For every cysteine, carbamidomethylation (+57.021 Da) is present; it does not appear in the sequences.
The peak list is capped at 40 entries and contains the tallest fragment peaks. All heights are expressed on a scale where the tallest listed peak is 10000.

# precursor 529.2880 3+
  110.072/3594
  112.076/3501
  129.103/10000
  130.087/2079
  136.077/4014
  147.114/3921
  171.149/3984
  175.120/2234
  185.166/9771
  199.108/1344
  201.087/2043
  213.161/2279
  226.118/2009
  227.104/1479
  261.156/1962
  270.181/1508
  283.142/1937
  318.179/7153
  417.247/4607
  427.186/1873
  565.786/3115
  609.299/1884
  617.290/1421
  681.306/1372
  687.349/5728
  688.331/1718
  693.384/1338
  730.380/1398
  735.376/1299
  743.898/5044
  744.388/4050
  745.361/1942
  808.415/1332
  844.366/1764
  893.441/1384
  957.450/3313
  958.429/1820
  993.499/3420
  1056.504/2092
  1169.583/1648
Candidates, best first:
1. VLK(+27.99)SHGQDYLVGNK	0.90
Monoisotopic mass: 1584.8260 Da
Precursor mass error: +10.2 ppm
Bond coverage: 12 of 13
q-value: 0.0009
Precursor neutral mass: 1584.842 Da
Residues the ladder does not order: G6-Q7
Fragment assignments: 110.072: immonium H, 129.103: y1-H2O, 130.087: y1-NH3, 136.077: immonium Y, 147.114: y1, 185.166: a2, 213.161: b2, 261.156: y2, 270.181: int. LK(+27.99), 318.179: y3, 417.247: y4, 565.786: y10²⁺, 609.299: y11²⁺, 687.349: y12²⁺, 693.384: y6, 735.376: y13-NH3²⁺, 743.898: y13²⁺, 808.415: y7, 893.441: b8, 993.499: y9, 1056.504: b9, 1169.583: b10

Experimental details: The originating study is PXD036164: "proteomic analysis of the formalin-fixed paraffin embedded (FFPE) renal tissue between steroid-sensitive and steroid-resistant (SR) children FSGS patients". Origin (species): Homo sapiens. Conditions of this sample: material: kidney biopsy, formalin-fixed paraffin-embedded; clinical group: focal segmental glomerulosclerosis (children). The enzyme used for digestion was trypsin. Spectra were recorded on Q Exactive HF using HCD fragmentation.